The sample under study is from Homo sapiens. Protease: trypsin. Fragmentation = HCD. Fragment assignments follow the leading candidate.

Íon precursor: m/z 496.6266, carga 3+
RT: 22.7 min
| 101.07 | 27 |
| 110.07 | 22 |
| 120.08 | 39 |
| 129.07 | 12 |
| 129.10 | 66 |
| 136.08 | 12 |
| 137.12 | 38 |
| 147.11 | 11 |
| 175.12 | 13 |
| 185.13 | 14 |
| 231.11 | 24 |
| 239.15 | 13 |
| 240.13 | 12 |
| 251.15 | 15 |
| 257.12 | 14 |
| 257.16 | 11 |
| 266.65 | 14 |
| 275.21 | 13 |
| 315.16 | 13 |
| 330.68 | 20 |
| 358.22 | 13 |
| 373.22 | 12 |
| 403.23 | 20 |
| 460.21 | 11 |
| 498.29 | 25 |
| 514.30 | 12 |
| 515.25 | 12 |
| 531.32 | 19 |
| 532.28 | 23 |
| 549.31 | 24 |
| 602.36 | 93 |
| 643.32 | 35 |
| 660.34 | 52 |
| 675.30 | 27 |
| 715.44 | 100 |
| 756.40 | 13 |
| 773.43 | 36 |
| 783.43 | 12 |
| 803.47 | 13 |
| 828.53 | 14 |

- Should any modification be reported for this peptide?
  No, none to report.

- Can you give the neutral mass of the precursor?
  Taking the proton mass 1.00728 off the m/z and then multiplying by 3 gives 1486.858 Da.

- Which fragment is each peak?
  [(147.11, "y1"), (275.21, "y2"), (531.32, "y4"), (602.36, "y5"), (715.44, "y6"), (358.22, "y6(2+)"), (828.53, "y7"), (532.28, "b4"), (266.65, "b4(2+)"), (660.34, "b5"), (330.68, "b5(2+)"), (773.43, "b6"), (129.10, "y1-H2O"), (514.30, "y4-NH3"), (643.32, "b5-NH3"), (756.40, "b6-NH3"), (185.13, "internal-LA"), (257.12, "internal-QQ"), (257.16, "internal-QK"), (101.07, "imm. Q"), (120.08, "imm. F")]

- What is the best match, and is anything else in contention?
  KFQQQILAQQKK, 0.85; else KQFQQILAQQKK, 0.10